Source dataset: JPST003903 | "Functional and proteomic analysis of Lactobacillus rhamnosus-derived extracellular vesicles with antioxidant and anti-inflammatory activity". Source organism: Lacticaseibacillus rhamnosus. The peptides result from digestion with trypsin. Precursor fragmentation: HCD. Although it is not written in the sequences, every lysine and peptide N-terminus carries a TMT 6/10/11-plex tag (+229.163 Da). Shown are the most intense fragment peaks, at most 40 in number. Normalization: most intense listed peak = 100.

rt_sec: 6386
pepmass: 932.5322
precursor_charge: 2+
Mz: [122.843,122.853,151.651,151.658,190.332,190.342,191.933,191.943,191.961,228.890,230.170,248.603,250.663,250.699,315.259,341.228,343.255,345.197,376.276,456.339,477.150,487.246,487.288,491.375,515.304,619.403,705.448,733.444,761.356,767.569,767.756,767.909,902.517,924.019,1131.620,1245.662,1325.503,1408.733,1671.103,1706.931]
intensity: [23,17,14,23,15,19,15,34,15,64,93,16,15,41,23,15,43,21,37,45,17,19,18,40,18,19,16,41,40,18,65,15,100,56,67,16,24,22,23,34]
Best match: LIYNPTSGNEGLK, probability 0.90
PTMs: only the fixed ones; Chemical formula: C78[13C]8H140N18[15N]2O25; Monoisotopic mass: 1863.0508 Da; Precursor mass error: -0.5 ppm; Intensity explained: 38%; Bonds covered: 5 of 12; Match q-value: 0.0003; Species: Lacticaseibacillus rhamnosus; Residues the ladder does not order: P5-L12
Interpreted peaks: 376.276 = y(1) +K; 1131.620 = y(9); 1245.662 = y(10) +N; 1408.733 = y(11) +Y; 343.255 = b(1) +L; 456.339 = b(2) +I; 619.403 = b(3) +Y; 733.444 = b(4) +N; 315.259 = a(1); 705.448 = a(4); 924.019 = parent-17^2; 230.170 = intact tag